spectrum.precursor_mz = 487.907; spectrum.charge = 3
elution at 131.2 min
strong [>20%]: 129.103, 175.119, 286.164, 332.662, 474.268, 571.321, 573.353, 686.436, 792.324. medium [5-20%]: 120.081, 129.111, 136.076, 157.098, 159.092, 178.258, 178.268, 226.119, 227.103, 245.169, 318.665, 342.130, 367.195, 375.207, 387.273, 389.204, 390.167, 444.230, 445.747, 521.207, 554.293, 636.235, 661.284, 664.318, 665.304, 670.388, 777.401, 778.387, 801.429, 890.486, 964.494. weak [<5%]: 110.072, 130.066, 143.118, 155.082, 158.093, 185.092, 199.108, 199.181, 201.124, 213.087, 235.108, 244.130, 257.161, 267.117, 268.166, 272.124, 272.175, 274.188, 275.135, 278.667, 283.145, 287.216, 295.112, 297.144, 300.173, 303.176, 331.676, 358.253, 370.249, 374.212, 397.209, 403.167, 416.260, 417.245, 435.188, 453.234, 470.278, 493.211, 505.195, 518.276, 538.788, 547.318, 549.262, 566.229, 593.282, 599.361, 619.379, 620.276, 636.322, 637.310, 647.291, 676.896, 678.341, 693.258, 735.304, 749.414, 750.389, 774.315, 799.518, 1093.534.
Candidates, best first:
  GVDPEYMVPGLER 99%
Intensity explained: 43%
Source protein: Phenylalanine--tRNA ligase beta subunit (pheT, Q2KDJ9)
Taxon: Rhizobium etli
Residues whose order the peaks leave open: G1-V2, L11-E12
Ion assignments: 175.119: y1, 417.245: y3, 474.268: y4, 571.321: y5, 286.164: y5++, 670.388: y6, 801.429: y7, 964.494: y8, 1093.534: y9, 157.098: b2, 272.124: b3, 661.284: b6, 792.324: b7, 158.093: y1-NH3, 554.293: y5-NH3, 774.315: b7-H2O, 129.103: a2, 244.130: a3, 268.166: int. PGL, 342.130: int. DPE, 390.167: int. PEY, 397.209: int. PGLE, 505.195: int. DPEY, 521.207: int. PEYM, 620.276: int. PEYMV, 136.076: immonium Y

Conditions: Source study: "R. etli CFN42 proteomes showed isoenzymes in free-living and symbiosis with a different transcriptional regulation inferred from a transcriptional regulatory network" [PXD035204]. Source species: Rhizobium etli CFN 42. Proteins were subjected to digestion with trypsin. The mass spectrometer used was LTQ, with HCD as the fragmentation method.